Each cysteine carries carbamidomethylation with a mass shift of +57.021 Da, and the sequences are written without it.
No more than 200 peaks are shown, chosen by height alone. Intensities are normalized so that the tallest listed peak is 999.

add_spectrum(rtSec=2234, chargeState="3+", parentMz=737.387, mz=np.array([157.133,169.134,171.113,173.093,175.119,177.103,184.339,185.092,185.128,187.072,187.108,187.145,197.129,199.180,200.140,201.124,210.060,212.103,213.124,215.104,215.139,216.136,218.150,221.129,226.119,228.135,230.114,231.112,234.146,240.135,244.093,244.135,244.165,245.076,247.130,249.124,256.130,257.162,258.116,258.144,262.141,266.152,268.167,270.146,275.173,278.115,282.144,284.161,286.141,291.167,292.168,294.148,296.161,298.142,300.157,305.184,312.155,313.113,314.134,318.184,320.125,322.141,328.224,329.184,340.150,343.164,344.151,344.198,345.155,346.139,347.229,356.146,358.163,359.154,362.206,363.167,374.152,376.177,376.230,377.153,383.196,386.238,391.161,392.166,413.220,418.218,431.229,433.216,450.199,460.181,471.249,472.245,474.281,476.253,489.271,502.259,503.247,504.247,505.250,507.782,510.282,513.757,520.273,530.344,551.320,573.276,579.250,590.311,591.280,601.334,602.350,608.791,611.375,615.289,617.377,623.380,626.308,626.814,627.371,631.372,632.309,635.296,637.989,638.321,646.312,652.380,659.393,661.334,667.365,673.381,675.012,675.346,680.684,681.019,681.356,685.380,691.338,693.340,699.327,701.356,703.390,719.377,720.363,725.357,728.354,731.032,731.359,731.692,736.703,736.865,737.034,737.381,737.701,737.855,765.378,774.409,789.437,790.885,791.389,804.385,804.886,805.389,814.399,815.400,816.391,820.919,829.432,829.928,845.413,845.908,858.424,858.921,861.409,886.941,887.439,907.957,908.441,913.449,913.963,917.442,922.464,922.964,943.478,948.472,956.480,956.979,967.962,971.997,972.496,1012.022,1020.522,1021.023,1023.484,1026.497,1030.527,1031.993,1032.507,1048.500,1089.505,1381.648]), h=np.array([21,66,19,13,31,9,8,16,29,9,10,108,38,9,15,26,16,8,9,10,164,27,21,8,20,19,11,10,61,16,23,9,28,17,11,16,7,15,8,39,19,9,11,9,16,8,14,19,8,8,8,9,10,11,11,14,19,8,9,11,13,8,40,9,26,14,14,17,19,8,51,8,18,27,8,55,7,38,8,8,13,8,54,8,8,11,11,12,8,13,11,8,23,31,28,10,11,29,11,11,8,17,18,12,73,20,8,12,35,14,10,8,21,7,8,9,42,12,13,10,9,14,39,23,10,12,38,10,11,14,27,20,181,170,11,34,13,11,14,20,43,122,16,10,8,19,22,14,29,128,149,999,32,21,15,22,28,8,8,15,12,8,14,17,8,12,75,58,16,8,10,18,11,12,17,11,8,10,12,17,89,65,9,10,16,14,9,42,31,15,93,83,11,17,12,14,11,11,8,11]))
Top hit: AVPVADLRHPQHDDERVQK (prob. 0.99)
Modified residues: none
Calculated monoisotopic mass: 2209.1352 Da
Intensity explained: 21%
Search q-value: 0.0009
From protein: Cytochrome b-c1 complex subunit Rieske, mitochondrial (isp-1, O44512)
Residues: 190-208
Species: Caenorhabditis elegans
Precursor neutral mass: 2209.139 Da
Identified fragments: 275.173 y2 | 530.344 y4 | 774.409 y6 | 1026.497 y8 | 513.757 y8++ | 626.308 y10++ | 829.432 y13++ | 886.941 y14++ | 922.464 y15++ | 971.997 y16++ | 1020.522 y17++ | 680.684 y17+++ | 171.113 b2 | 268.167 b3 | 258.144 y2-NH3 | 257.162 y4-NH3++ | 820.919 y13-NH3++ | 913.449 y15-H2O++ | 626.814 y10++ iso1 | 681.019 y17+++ iso1 | 681.356 y17+++ iso2 | 829.928 y13++ iso1 | 887.439 y14++ iso1 | 922.964 y15++ iso1 | 972.496 y16++ iso1 | 1021.023 y17++ iso1

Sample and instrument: The study's record names Caenorhabditis elegans and Homo sapiens. Digestion protease: trypsin. Mass spectrometer Q Exactive HF, fragmentation HCD.